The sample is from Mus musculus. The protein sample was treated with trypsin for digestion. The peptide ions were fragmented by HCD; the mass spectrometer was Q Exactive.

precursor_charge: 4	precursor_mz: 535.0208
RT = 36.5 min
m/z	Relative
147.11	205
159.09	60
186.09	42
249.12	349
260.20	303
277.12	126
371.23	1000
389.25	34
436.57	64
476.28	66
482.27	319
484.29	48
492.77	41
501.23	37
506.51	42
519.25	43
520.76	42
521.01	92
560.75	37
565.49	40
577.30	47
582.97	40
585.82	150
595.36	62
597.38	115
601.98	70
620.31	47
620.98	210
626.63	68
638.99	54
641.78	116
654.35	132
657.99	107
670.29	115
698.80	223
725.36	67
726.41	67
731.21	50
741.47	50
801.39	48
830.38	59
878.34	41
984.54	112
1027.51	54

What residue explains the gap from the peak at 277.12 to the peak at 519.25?
Here the gap is 242.13, a match for lysine (K) with a diglycine remnant of ubiquitin with its residue mass of 242.14.

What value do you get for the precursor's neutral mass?
The neutral mass is 2136.054 Da, from (m/z − 1.00728) × 4.

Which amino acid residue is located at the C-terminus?
That is lysine (K).

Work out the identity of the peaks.
147.11 [y1 +K], 260.20 [y2 +L], 741.47 [y6], 371.23 [y6^2], 984.54 [y9 +GAD], 492.77 [y9^2], 585.82 [y10^2 +W], 654.35 [y11^2 +H], 436.57 [y11^3], 620.98 [y15^3], 277.12 [b2 +FE], 519.25 [b3 +K(+114.04)], 830.38 [b6 +SSH], 698.80 [b11^2], 626.63 [b15^3], 577.30 [y10-17^2], 801.39 [y14-17^2], 249.12 [a2], 482.27 [internal VRPE], 159.09 [W immonium]

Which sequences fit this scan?
FEK(+114.04)SSHHWGADVRPELK [99%]

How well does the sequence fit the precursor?
Referenced to the computed m/z of 535.0198, the error is +1.9 ppm.

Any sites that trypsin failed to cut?
The peptide contains none.